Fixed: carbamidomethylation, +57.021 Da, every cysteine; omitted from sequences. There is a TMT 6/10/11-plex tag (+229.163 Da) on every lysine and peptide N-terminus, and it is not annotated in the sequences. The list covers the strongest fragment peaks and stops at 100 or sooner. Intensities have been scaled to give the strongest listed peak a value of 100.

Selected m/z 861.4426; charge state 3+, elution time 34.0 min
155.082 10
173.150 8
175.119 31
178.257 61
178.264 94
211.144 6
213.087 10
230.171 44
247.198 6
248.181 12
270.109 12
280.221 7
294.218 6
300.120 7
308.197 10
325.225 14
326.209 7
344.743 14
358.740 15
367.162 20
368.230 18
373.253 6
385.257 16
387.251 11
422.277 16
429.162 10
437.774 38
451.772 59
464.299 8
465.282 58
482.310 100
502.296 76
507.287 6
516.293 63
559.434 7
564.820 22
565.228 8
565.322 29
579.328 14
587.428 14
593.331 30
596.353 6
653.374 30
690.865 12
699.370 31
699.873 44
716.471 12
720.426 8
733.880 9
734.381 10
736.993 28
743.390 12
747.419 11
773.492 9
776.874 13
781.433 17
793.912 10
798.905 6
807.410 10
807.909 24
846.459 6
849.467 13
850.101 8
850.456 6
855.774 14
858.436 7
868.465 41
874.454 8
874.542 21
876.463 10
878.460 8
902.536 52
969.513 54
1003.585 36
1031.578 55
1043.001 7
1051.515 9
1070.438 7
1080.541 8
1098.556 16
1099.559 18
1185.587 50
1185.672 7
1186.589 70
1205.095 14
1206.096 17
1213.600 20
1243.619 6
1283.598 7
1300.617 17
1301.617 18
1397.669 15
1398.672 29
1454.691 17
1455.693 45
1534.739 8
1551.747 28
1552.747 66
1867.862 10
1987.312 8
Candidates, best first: {"KEGEEPGPDSETSQGNPPLR": "confident"}
Modified residues: only the fixed ones
Elemental formula: C103[13C]8H178N28[15N]2O40
Precursor mass error: +1.3 ppm
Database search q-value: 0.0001
Source protein: MAP kinase-activating death domain protein (Madd, A0A9J7G7G9)
Position in protein: 679-698
Species: Cricetulus griseus
Measured neutral mass: 2581.306 Da
Stretches of unproven order: P18-L19
Annotation:
y1 175.119
y3 385.257
y4 482.310
y5 596.353
y6 653.374
y7 781.433
y8 868.465
y9 969.513
y10 1098.556
y11 1185.587
y12 1300.617
y13 1397.669
y14 1454.691
y15 1551.747
b1 587.428
b1 2+ 294.218
b2 716.471
b2 2+ 358.740
b3 773.492
b3 2+ 387.251
b4 902.536
b4 2+ 451.772
b5 1031.578
b5 2+ 516.293
b6 2+ 564.820
b7 2+ 593.331
b9 2+ 699.370
b11 2+ 807.410
y3-NH3 368.230
y4-H2O 464.299
y4-NH3 465.282
y5-NH3 579.328
y8-H2O 850.456
y10-H2O 1080.541
y12-NH3 1283.598
b5-H2O 2+ 507.287
b10-H2O 2+ 733.880
a1 559.434
a4 874.542
a5 1003.585
precursor-NH3 3+ 855.774
internal PG 155.082
internal PL 211.144
internal PD 213.087
internal GPD 270.109
internal PDS 300.120
internal PPL 308.197
internal PGPD 367.162
internal PDSE 429.162
cleaved tag 230.171
b6 2+ 13C 565.322
b9 2+ 13C 699.873
b10-H2O 2+ 13C 734.381
y10 13C 1099.559
y11 13C 1186.589
y12 13C 1301.617

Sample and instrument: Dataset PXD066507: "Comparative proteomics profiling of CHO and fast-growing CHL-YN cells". Taxon: Cricetulus griseus. The study compares the proteomes of antibody-producing Chinese hamster lung (CHL-YN) cells, antibody-producing CHO-K1 cells and Chinese hamster lung tissue. The aim is to find which features of the fast-growing CHL-YN host come from the tissue and which are unique to the cell line. Biological triplicates of each group were TMT10plex-labelled, pooled and fractionated into 24 fractions, so each run holds all groups. Conditions of this sample: tmt channels: CHO-K1-IgG cells, CHL-YN-IgG cells, lung tissue (triplicates); fraction: 24. The protease used was trypsin. MS2 spectra: HCD, acquired on Orbitrap Fusion Lumos.